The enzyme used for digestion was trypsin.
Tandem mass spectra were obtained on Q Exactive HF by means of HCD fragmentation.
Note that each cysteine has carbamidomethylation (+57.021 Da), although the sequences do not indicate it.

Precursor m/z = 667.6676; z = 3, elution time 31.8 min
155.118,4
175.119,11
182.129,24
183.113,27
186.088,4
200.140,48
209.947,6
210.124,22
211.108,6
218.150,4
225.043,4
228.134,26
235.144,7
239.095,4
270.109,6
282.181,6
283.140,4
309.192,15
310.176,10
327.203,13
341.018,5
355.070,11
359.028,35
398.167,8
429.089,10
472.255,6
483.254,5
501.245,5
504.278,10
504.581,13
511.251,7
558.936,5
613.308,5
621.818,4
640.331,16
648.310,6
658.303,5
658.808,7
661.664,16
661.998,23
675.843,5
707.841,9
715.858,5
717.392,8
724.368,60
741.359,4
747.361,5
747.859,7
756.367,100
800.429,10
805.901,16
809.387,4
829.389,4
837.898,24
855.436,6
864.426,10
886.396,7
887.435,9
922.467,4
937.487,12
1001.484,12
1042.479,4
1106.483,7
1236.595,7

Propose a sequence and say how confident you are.
QVVYPGDQLHM(+15.99)NVTVER
Match confidence: very strong, 99%

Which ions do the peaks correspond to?
175.119  y(1)
200.140  a(2)
210.124  b(2)-H2O
211.108  b(2)-NH3
228.134  b(2)
270.109  int. PGD
309.192  b(3)-H2O
310.176  b(3)-NH3
327.203  b(3)
398.167  int. PGDQ
472.255  b(4)-H2O
501.245  y(8)++
504.278  y(4)
511.251  int. PGDQL
558.936  y(14)+++
613.308  y(10)-NH3++
621.818  y(10)++
648.310  int. PGDQLH
661.664  p-H2O+++
661.998  p-NH3+++
675.843  y(12)-CH4SO++
707.841  y(12)++
717.392  y(6)
724.368  y(13)-CH4SO++
741.359  b(7)-H2O
747.361  y(13)-H2O++
747.859  y(13)-NH3++
756.367  y(13)++
800.429  y(7)-CH4SO
805.901  y(14)-CH4SO++
829.389  y(14)-NH3++
837.898  y(14)++
864.426  y(7)
937.487  y(8)-CH4SO
1001.484  y(8)